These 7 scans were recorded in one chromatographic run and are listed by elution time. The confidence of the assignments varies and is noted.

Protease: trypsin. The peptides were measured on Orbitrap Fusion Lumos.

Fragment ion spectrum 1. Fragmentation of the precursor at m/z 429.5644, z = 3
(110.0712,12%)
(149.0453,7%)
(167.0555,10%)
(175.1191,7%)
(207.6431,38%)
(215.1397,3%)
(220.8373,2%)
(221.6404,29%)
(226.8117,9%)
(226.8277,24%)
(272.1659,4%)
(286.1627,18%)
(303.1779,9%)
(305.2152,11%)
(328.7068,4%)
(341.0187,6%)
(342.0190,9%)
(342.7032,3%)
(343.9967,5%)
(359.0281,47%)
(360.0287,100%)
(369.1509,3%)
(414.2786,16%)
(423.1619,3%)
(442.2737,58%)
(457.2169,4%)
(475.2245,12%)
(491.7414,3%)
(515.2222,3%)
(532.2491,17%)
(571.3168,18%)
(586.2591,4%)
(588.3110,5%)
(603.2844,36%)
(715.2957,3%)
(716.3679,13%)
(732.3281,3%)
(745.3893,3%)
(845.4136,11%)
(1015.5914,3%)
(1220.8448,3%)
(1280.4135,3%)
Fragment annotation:
  303.1779 y2 +RQ
  532.2491 y4 +ND
  603.2844 y5 +A
  716.3679 y6 +L
  845.4136 y7 +E
  442.2737 b1 +(+304.21)-H
  221.6404 b1 2+
  571.3168 b2 +E
  286.1627 b2 2+
  342.7032 b3 2+ +L
  515.2222 y4-NH3
  586.2591 y5-NH3
  414.2786 a1
  457.2169 int(ANDR)
  110.0712 H immonium
  305.2152 tag ion
Peptide: (+304.21)-HELANDRQ
Assignment confidence: very high
Peptide ends: one end was not made by the enzyme

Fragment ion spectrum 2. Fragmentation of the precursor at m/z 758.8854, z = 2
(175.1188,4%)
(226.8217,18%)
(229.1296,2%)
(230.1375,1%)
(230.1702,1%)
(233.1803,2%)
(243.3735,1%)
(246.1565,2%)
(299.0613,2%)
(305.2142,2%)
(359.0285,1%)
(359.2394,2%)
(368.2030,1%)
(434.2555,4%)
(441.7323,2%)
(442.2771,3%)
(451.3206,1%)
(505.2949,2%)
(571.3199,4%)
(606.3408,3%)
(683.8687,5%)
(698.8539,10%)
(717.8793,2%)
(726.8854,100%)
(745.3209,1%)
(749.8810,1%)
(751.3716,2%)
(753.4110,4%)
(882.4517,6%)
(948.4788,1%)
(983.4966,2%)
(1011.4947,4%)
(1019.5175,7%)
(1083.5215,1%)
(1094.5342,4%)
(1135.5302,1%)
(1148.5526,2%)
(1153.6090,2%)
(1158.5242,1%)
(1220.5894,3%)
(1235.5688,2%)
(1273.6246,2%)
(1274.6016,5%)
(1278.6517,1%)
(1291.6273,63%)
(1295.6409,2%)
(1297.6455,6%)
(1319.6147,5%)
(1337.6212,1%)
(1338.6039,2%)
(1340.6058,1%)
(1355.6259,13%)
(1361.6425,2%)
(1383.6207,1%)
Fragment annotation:
  175.1188 y1 +R
  246.1565 y2 +A
  359.2394 y3 +I
  1083.5215 y9
  434.2555 b1 +(+304.21)-Q(+0.98)
  505.2949 b2 +A
  606.3408 b3 +T
  753.4110 b4 +F
  882.4517 b5 +E
  1011.4947 b6 +E
  1158.5242 b7 +M(+15.99)
  229.1296 y2-NH3
  442.2771 y4-CH4SO
  571.3199 y5-CH4SO
  948.4788 y8-CH4SO
  1019.5175 y9-CH4SO
  1094.5342 b7-CH4SO
  1278.6517 b9-CH4SO
  983.4966 a6
  726.8854 parent-CH4SO 2+
  749.8810 parent-H2O 2+
  305.2142 tag ion
Peptide: (+304.21)-Q(+0.98)ATFEEM(+15.99)IAR
Assignment confidence: high

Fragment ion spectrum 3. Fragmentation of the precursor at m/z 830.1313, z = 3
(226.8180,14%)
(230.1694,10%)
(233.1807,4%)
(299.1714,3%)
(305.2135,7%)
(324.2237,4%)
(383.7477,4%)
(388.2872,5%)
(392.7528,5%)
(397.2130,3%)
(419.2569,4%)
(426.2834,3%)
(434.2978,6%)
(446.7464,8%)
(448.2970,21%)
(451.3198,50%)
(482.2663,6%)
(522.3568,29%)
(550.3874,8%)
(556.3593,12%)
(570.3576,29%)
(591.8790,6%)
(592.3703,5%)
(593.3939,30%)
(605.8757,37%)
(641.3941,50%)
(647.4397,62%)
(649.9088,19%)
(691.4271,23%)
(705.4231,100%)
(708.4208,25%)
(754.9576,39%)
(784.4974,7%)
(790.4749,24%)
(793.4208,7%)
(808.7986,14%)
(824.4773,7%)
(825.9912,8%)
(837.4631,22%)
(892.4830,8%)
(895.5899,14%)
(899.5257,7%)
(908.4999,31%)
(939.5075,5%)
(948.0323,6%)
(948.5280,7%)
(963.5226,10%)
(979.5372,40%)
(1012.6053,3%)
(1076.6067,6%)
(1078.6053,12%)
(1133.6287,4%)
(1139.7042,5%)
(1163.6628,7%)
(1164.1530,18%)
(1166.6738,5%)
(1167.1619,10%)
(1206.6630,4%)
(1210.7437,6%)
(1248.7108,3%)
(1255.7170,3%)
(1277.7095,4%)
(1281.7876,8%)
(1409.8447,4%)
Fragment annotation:
  451.3198 y1 +K(+304.21)
  550.3874 y2 +V
  647.4397 y3 +P
  324.2237 y3 2+
  784.4974 y4 +H
  392.7528 y4 2+
  419.2569 b1 +(+304.21)-N
  793.4208 b4 +M(+15.99)IN
  892.4830 b5 +V
  963.5226 b6 +A
  1076.6067 b7 +L
  1166.6738 y8-NH3
  899.5257 b6-CH4SO
  1012.6053 b7-CH4SO
  808.7986 parent-CH4SO 3+
  305.2135 tag ion
Peptide: (+304.21)-NM(+15.99)INVALNN(+0.98)GTLQHPVK(+304.21)
Assignment confidence: low
Close rivals: (+304.21)-NM(+15.99)INVALNNGTLQ(+0.98)HPVK(+304.21) (very low); (+304.21)-NM(+15.99)INVALN(+0.98)NGTLQHPVK(+304.21) (very low)
The peaks do not settle the modification site.

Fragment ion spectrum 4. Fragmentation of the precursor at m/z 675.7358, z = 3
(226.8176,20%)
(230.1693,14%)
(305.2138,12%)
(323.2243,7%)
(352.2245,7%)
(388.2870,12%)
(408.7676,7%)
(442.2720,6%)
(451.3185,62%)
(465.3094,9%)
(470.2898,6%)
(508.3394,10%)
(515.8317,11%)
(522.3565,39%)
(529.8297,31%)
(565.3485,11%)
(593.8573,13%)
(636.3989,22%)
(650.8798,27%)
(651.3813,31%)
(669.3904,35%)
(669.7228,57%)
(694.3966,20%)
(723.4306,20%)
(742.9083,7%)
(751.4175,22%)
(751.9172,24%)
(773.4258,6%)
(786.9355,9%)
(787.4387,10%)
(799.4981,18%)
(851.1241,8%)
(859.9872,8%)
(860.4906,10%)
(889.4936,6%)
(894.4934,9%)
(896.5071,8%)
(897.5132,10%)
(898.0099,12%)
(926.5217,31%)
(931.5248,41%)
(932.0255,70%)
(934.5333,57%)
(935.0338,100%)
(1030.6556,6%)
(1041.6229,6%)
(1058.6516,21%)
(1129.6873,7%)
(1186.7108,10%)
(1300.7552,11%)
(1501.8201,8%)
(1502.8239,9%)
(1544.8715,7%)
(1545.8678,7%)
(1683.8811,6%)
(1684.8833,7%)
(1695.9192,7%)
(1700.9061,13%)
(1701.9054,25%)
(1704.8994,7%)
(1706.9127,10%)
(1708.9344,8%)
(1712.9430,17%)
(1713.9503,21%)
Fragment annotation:
  451.3185 y1 +K(+304.21)
  522.3565 y2 +A
  636.3989 y3 +N
  723.4306 y4 +S
  894.4934 y6 +GN
  352.2245 b3 2+ +(+304.21)-LRE
  408.7676 b4 2+ +L
  465.3094 b5 2+ +I
  1058.6516 b6 +E
  529.8297 b6 2+
  1129.6873 b7 +A
  565.3485 b7 2+
  1186.7108 b8 +G
  593.8573 b8 2+
  1300.7552 b9 +N
  650.8798 b9 2+
  694.3966 b10 2+ +S
  1501.8201 b11 +N
  751.4175 b11 2+
  786.9355 b12 2+ +A
  799.4981 b4-NH3
  1041.6229 b6-NH3
  742.9083 b11-NH3 2+
  1030.6556 a6
  669.3904 parent-NH3 3+
  305.2138 tag ion
  651.3813 b9 2+ isotope
  669.7228 parent-NH3 3+ isotope
  751.9172 b11 2+ isotope
  787.4387 b12 2+ isotope
  1502.8239 b11 isotope
Peptide: (+304.21)-LRELIEAGNSNAK(+304.21) selected as M+2
Assignment confidence: very high

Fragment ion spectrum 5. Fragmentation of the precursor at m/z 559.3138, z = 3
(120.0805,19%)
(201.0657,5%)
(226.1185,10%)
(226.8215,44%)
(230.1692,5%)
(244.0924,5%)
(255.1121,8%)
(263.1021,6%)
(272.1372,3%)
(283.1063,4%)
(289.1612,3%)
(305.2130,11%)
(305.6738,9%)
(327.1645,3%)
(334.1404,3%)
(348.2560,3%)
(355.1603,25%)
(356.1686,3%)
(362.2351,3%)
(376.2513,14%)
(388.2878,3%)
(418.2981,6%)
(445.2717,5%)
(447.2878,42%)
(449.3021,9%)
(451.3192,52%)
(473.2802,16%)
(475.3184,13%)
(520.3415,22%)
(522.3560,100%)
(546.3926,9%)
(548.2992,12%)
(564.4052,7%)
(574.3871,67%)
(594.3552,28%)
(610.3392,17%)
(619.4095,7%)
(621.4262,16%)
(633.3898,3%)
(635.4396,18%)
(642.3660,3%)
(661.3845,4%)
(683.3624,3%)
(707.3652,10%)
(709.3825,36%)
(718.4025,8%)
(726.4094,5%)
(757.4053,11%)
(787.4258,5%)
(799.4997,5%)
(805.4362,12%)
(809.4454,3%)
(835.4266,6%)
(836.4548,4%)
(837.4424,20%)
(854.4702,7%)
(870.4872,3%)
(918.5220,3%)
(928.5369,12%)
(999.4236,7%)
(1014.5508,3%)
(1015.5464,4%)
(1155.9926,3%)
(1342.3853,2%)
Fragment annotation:
  289.1612 y2 +NR
  473.2802 y4 +AI
  610.3392 y5 +H
  305.6738 y5 2+
  757.4053 y6 +F
  870.4872 y7 +L
  1014.5508 y9 +GS
  362.2351 b1 +(+304.21)-G
  548.2992 b3 +EG
  661.3845 b4 +L
  718.4025 b5 +G
  805.4362 b6 +S
  918.5220 b7 +L
  272.1372 y2-NH3
  787.4258 b6-H2O
  633.3898 a4
  120.0805 F immonium
  305.2130 tag ion
  1015.5464 y9 isotope
Peptide: (+304.21)-GEGLGSLFHAINR selected as M+1
Assignment confidence: very high

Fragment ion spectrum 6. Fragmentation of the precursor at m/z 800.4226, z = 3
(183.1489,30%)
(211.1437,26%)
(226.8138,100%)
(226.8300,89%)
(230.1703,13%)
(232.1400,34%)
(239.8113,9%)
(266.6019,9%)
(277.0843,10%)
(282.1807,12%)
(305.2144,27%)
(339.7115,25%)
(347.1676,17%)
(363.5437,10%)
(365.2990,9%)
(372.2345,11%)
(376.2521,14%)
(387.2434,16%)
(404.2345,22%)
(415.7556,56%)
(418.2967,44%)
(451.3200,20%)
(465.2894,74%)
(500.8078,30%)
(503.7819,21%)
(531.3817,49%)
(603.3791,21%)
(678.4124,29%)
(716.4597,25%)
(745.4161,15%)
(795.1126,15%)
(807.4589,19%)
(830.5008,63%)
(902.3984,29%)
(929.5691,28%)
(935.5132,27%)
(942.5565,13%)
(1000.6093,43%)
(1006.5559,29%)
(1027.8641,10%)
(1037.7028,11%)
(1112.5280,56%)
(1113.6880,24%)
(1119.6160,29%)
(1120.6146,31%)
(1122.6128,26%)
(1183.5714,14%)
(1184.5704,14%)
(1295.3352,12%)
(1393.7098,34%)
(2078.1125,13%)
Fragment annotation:
  232.1400 y2 +GR
  347.1676 y3 +N(+0.98)
  902.3984 y7
  1112.5280 y9 +PI
  1183.5714 y10 +A
  1393.7098 y12 +PI
  418.2967 b1 +(+304.21)-I
  531.3817 b2 +L
  678.4124 b3 +M(+15.99)
  807.4589 b4 +E
  935.5132 b5 +Q
  1006.5559 b6 +A
  942.5565 b6-CH4SO
  282.1807 int(API)
  305.2144 tag ion
  1184.5704 y10 isotope
Peptide: (+304.21)-ILM(+15.99)EQAPIAPIYQYTN(+0.98)GR
Assignment confidence: high

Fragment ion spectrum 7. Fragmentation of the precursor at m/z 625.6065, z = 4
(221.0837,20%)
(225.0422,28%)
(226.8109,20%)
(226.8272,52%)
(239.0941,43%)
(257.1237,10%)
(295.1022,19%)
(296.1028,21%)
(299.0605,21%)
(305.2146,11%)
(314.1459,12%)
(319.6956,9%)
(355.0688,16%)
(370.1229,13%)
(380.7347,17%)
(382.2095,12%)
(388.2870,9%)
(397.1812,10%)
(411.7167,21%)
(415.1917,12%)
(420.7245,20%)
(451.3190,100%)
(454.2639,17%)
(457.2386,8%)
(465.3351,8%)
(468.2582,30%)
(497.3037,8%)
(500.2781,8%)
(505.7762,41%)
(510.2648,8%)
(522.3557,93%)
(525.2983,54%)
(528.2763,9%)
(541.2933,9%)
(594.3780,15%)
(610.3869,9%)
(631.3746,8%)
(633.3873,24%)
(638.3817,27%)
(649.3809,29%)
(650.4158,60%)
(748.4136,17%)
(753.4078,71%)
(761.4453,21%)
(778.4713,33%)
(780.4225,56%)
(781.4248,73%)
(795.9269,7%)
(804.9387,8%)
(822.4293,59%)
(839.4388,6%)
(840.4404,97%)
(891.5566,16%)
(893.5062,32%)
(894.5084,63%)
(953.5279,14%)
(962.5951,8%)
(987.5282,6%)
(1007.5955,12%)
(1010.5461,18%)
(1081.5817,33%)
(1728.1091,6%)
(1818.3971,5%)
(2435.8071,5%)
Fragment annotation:
  451.3190 y1 +K(+304.21)
  522.3557 y2 +A
  650.4158 y3 +Q
  778.4713 y4 +Q
  891.5566 y5 +L
  962.5951 y6 +A
  525.2983 b2 +(+304.21)-GY
  638.3817 b3 +I
  753.4078 b4 +N(+0.98)
  840.4404 b5 +S
  953.5279 b6 +L
  1010.5461 b7 +G
  1081.5817 b8 +A
  633.3873 y3-NH3
  761.4453 y4-NH3
  822.4293 b5-H2O
  497.3037 a2
  610.3869 a3
  257.1237 int(QQ)
  314.1459 int(GGQA)
  305.2146 tag ion
Peptide: (+304.21)-GYIN(+0.98)SLGALTGGQALQQAK(+304.21)
Assignment confidence: very high